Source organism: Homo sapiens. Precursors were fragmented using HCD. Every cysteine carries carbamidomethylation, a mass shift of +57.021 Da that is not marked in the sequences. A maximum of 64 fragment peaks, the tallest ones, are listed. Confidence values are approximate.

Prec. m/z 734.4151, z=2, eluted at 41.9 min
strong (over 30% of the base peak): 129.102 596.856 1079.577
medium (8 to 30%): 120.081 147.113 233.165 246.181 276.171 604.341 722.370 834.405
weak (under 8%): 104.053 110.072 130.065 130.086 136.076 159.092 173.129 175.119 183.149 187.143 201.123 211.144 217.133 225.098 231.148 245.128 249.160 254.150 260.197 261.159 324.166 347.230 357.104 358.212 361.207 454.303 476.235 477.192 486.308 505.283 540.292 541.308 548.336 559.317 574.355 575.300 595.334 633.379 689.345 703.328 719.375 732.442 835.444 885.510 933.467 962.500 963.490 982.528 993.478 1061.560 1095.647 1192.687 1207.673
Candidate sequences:
1. IFKPFIFVDDVK: 99%
Modifications: none | Molecular formula: C74H110N14O17 | Theoretical neutral mass: 1466.8173 Da | Precursor error: -1.2 ppm | Share of listed intensity explained: 71% | Observed mass: 1466.816 Da | Residues the ladder does not order: I1-F2
Labelled peaks: 147.113 [y1 +K] | 246.181 [y2 +V] | 361.207 [y3 +D] | 476.235 [y4 +D] | 575.300 [y5 +V] | 722.370 [y6 +F] | 982.528 [y8 +FI] | 1079.577 [y9 +P] | 540.292 [y9(2+)] | 1207.673 [y10 +K] | 604.341 [y10(2+)] | 261.159 [b2 +IF] | 486.308 [b4 +KP] | 633.379 [b5 +F] | 129.102 [y1-18] | 130.086 [y1-17] | 1061.560 [y9-18] | 595.334 [y10-18(2+)] | 233.165 [a2] | 217.133 [internal-PF-28] | 245.128 [internal-PF] | 276.171 [internal-FK] | 358.212 [internal-PFI] | 505.283 [internal-PFIF] | 719.375 [internal-PFIFVD] | 120.081 [imm. F]